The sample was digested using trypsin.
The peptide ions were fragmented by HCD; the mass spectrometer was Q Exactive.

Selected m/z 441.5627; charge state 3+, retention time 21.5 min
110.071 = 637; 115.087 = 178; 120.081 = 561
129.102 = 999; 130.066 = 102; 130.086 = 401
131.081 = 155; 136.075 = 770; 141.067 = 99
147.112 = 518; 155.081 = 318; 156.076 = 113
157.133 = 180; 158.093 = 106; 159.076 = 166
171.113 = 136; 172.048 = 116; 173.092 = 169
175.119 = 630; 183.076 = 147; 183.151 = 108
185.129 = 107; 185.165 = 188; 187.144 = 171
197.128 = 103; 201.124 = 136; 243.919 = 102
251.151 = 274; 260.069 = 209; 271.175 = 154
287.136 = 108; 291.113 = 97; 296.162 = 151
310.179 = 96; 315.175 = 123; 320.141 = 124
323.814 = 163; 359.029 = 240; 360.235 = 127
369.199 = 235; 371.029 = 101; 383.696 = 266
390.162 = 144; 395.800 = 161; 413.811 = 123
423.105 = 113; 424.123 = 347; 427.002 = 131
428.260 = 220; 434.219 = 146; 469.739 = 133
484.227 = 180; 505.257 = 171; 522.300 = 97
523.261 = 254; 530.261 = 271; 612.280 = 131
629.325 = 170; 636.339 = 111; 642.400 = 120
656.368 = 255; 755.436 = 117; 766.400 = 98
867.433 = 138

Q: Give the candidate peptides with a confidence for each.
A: EALAATHVGYYK [near certain]

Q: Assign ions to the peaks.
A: 110.071 -> imm(H) | 129.102 -> y1-H2O | 130.086 -> y1-NH3 | 136.075 -> imm(Y) | 147.112 -> y1 | 173.092 -> a2 | 183.076 -> b2-H2O | 296.162 -> b3-H2O | 310.179 -> y2 | 383.696 -> y6^2 | 434.219 -> y7^2 | 469.739 -> y8^2 | 505.257 -> y9^2 | 530.261 -> y4 | 629.325 -> y5 | 867.433 -> y7

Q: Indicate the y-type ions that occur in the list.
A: y1, y2, y4, y5, y6, y7, y8 and y9.

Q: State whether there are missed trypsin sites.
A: It has none.

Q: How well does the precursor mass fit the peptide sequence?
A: The m/z should be 441.5628 in theory, so the error is -0.3 ppm.

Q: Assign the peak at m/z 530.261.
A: mz=530.261; ion=y4; description=the last 4 residues (GYYK), charge 1+